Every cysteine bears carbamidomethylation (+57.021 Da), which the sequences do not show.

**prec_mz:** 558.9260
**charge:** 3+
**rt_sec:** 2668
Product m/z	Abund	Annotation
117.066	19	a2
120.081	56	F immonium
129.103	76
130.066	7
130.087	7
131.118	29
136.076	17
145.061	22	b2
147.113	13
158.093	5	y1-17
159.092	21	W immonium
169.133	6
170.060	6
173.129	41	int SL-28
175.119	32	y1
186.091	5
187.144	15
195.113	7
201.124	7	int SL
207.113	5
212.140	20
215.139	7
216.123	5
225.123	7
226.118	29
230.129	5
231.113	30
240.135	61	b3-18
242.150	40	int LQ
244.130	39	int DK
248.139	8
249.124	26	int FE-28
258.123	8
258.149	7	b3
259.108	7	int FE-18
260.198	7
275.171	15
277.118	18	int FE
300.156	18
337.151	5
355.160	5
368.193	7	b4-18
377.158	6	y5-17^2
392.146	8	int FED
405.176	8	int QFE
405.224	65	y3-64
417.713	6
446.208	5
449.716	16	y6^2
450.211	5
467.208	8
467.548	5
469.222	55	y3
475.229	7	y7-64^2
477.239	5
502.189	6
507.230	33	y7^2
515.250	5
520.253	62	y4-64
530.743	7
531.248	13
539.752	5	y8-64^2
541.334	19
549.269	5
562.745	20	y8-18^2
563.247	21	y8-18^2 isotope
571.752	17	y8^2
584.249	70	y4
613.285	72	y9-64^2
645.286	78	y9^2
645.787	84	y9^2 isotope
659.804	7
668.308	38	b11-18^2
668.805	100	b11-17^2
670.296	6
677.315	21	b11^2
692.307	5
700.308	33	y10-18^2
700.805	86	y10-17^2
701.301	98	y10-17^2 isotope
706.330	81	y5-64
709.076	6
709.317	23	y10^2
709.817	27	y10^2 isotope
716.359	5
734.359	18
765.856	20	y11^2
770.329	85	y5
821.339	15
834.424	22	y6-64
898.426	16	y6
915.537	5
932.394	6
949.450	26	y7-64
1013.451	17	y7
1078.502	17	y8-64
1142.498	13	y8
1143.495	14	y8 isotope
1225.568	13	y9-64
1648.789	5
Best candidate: GSLQFEDKWDFM[Oxidation]R (almost certain)
Modified residues: oxidation on M12
Chemical formula: C75H107N19O23S
Theoretical neutral mass: 1673.7508 Da
Precursor mass error: +3.2 ppm
Bond coverage: 11 of 12
From protein: Cullin-5 (CUL5, Q93034)
Protein's organism: Homo sapiens

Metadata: The sample was sourced from Homo sapiens. Proteolysis was carried out with trypsin. Fragmentation was done with HCD.